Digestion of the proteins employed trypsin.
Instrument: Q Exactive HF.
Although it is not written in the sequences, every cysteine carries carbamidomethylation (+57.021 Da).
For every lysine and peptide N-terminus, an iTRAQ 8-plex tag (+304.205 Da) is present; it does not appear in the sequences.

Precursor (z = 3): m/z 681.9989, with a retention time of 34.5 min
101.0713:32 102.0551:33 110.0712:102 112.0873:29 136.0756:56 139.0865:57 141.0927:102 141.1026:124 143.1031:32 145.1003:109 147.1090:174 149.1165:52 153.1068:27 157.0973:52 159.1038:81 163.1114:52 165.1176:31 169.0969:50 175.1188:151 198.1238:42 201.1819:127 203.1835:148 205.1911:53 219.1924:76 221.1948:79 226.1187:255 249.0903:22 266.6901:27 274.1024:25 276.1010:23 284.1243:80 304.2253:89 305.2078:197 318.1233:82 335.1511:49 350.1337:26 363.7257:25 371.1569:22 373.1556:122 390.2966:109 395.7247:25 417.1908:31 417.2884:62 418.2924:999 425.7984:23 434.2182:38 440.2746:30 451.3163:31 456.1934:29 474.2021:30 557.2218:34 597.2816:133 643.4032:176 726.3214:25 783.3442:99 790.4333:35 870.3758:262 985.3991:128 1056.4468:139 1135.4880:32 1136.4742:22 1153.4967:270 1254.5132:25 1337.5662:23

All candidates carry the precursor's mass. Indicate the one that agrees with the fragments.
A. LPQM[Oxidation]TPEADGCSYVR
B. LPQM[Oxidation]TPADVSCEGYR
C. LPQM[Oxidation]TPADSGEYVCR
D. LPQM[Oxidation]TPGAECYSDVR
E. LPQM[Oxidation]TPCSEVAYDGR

C fits best. Series b and y, matched ions: 6 for A, 8 for B, 13 for C, 6 for D and 6 for E.

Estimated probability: 0.99
Ion assignments: 101.07 immonium Q; 102.06 immonium E; 112.09 immonium R-NH3; 136.08 immonium Y; 141.10 int(PA-CO); 169.10 int(PA); 175.12 y1; 198.12 int(PQ-CO); 226.12 int(PQ); 249.09 int(M[Oxidation]T); 274.10 int(ADS); 276.10 int(QM[Oxidation]); 284.12 int(PAD); 318.12 y2-NH3; 335.15 y2; 350.13 int(GEY); 371.16 int(PADS); 373.16 int(PQM[Oxidation]); 390.30 a1; 417.19 y3-NH3; 418.29 b1; 434.22 y3; 474.20 int(PQM[Oxidation]T); 557.22 int(PADSGE); 597.28 y4; 643.40 b3; 726.32 y5; 783.34 y6; 790.43 b4; 870.38 y7; 985.40 y8; 1056.45 y9; 1135.49 y10-H2O; 1136.47 y10-NH3; 1153.50 y10